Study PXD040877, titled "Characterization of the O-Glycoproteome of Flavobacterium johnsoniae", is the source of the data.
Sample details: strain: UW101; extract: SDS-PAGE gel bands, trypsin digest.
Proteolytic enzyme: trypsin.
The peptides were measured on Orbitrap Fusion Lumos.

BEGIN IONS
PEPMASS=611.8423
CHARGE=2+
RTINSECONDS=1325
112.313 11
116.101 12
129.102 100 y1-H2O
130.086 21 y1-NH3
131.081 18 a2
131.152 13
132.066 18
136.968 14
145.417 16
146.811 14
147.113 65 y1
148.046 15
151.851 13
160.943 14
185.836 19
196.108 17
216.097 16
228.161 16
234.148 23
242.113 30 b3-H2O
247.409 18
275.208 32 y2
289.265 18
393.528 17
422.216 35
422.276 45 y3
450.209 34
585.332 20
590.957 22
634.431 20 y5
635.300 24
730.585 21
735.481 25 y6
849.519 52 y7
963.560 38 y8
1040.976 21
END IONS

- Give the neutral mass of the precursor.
  That works out to 1221.670 Da: (m/z − 1.00728) × 2.

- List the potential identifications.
  GTTNNTLVFKK
Assignment confidence: firm